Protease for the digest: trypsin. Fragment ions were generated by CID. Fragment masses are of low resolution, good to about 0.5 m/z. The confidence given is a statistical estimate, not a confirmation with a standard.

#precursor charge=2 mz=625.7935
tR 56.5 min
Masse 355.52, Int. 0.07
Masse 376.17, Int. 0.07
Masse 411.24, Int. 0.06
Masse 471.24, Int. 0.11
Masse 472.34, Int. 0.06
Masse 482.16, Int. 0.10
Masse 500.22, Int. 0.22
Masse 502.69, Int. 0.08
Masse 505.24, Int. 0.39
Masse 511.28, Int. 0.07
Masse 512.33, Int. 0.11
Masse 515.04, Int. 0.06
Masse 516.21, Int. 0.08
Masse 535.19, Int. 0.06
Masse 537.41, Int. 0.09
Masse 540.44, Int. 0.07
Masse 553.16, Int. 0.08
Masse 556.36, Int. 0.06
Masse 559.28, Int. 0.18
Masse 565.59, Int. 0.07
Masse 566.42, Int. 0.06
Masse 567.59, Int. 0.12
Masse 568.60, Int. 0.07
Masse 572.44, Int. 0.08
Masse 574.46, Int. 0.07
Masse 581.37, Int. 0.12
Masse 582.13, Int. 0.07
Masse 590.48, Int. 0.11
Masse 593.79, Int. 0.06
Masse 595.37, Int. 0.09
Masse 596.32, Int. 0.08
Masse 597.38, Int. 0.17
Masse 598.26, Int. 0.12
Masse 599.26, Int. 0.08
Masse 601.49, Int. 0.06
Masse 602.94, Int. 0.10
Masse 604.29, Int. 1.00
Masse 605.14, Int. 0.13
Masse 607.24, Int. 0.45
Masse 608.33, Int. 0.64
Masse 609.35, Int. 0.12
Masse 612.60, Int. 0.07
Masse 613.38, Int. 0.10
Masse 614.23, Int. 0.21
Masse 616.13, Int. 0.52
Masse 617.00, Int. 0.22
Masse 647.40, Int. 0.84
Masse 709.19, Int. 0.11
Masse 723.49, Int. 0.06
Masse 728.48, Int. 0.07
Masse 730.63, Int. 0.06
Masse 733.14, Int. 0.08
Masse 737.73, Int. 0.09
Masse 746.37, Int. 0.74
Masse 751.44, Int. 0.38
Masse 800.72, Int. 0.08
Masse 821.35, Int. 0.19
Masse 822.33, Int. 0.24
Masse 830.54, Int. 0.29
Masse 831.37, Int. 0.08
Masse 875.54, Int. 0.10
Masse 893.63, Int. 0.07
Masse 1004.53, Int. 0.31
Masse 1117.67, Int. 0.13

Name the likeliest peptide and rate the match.
EDLAAFVEELD
Posterior probability: 0.99
Runners-up: none

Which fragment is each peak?
376.17 -> y3, 411.24 -> b4-H2O, 482.16 -> b5-H2O, 500.22 -> b5, 505.24 -> y4, 604.29 -> y5, 605.14 -> y5 M+1, 647.40 -> b6, 728.48 -> b7-H2O, 746.37 -> b7, 751.44 -> y6, 822.33 -> y7, 1004.53 -> b9, 1117.67 -> b10

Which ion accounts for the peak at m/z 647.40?
Peak at m/z 647.40, assigned b6: the first 6 residues (EDLAAF), charge 1+.

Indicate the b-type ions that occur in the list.
b5, b6, b7, b9 and b10.

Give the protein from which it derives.
DNA topoisomerase 2-beta (TOP2B, Q02880), residues 1187 to 1197.

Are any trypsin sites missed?
No missed cleavages.